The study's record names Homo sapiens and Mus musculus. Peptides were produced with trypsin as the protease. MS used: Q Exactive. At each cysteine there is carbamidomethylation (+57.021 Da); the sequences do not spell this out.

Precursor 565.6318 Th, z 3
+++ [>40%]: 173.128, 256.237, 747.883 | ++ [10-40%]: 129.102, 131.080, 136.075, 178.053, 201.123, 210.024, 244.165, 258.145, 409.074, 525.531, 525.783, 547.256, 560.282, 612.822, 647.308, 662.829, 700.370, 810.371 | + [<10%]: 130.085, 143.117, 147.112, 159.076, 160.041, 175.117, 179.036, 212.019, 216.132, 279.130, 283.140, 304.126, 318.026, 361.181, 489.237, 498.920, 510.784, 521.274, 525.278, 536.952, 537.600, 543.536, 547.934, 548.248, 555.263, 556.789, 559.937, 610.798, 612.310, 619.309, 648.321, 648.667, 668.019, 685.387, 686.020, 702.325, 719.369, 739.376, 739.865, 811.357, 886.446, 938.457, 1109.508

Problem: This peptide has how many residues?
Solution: It contains 16 residues.

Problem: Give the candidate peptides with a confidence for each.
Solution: SLGLSKGNKYSAQGER (confidence 0.99)

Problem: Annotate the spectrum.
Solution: 175.117 (y1), 361.181 (y3), 489.237 (y4), 560.282 (y5), 647.308 (y6), 810.371 (y7), 938.457 (y8), 1109.508 (y10), 555.263 (y10 2+), 619.309 (y11 2+), 662.829 (y12 2+), 719.369 (y13 2+), 747.883 (y14 2+), 498.920 (y14 3+), 201.123 (b2), 258.145 (b3), 610.798 (y11-NH3 2+), 739.376 (y14-NH3 2+), 173.128 (a2), 136.075 (Imm-Y)